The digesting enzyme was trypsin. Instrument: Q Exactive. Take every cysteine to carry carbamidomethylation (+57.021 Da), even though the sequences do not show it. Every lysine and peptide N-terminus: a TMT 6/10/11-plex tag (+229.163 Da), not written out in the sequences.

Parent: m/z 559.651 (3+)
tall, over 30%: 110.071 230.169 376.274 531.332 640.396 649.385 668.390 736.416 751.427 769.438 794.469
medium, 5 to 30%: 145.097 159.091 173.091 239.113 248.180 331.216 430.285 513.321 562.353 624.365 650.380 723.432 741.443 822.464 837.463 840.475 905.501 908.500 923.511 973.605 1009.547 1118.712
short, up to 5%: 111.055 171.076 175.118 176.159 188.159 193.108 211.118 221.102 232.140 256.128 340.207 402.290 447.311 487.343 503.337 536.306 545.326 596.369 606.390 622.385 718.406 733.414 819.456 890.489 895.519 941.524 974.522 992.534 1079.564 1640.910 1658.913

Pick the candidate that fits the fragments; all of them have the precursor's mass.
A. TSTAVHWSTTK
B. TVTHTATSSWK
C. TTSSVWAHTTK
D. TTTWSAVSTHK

B

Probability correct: 99%
Annotation: H immonium = 110.071, int TA-CO = 145.097, W immonium = 159.091, int TA = 173.091, int TH-CO = 211.118, int TH-H2O = 221.102, whole tag = 230.169, int TH = 239.113, b1 = 331.216, y1 = 376.274, a2 = 402.290, b2 = 430.285, a3 = 503.337, b3-H2O = 513.321, b3 = 531.332, y2-NH3 = 545.326, y2 = 562.353, a4 = 640.396, y3 = 649.385, b4-H2O = 650.380, b4 = 668.390, y4-H2O = 718.406, y4 = 736.416, a5 = 741.443, b5-H2O = 751.427, b5 = 769.438, y5-H2O = 819.456, b6-H2O = 822.464, y5 = 837.463, b6 = 840.475, y6-H2O = 890.489, y6 = 908.500, b7-H2O = 923.511, b7 = 941.524, y7 = 1009.547